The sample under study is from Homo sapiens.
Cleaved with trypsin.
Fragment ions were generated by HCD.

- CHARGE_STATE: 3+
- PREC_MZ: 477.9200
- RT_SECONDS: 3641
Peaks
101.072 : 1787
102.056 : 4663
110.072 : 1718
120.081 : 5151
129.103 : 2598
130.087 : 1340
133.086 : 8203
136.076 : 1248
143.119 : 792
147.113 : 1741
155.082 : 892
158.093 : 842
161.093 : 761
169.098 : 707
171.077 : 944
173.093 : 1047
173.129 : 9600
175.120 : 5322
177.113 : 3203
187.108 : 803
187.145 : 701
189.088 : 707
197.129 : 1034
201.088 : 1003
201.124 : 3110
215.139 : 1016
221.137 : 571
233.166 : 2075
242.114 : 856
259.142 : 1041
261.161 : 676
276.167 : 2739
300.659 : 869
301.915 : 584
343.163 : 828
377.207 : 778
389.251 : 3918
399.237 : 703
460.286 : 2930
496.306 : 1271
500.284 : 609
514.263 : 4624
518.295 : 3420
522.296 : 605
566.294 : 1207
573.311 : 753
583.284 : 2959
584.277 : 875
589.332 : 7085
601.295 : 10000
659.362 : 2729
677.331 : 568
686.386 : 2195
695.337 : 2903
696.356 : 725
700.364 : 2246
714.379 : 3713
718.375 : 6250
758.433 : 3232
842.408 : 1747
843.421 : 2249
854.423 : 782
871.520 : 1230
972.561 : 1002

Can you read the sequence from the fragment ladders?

The precursor, m/z 477.9200 with charge state 3+, has neutral mass 1430.738 Da.

y ladder (C-terminus first), start = water + proton (19.018):
y1 175.120: +156.102 = R
y2 276.167: +101.047 = T
y3 389.251: +113.084 = L/I
y4 518.295: +129.044 = E
y5 589.332: +71.037 = A
y6 718.375: +129.043 = E
Subtracting the last y ion from MH+: 713.37 = an unread stretch

The b series goes from the N-terminus, and its starting value is a proton (1.007):
b? 399.237: +398.230 = an unread stretch
b? 514.263: +115.026 = D
b? 601.295: +87.032 = S
b? 714.379: +113.084 = L/I
b? 843.421: +129.042 = E

Combined: [gap 398.230]DSLEAELTR. These steps give only the mass of each gap. Any L could be I.

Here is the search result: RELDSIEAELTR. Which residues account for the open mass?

REL weighs 398.228, for the gap of 398.230.
Its calculated mass is 1430.737 Da, and the precursor gives 1430.738.

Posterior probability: 0.99
Labelled peaks: 601.295 -> b5+; 589.332 -> y5+; 718.375 -> y6+; 175.120 -> y1+; 102.056 -> E immonium; 514.263 -> b4+; 389.251 -> y3+; 714.379 -> b6+; 518.295 -> y4+; 583.284 -> b5-H2O+; 276.167 -> y2+; 843.421 -> b7+; 700.364 -> y6-H2O+; 686.386 -> a6+; 173.093 -> internal-EA-CO; 259.142 -> y2-NH3+; 197.129 -> internal-LT-H2O; 215.139 -> internal-LT; 201.088 -> internal-EA; 158.093 -> y1-NH3+; 399.237 -> b3+; 187.145 -> internal-LT-CO; 500.284 -> y4-H2O+
Another precursor seems to contribute: TVTSATIVYHLAR [z=3] - 201.124 -> b2+; 659.362 -> y5+; 758.433 -> y6+; 871.520 -> y7+; 972.561 -> y8+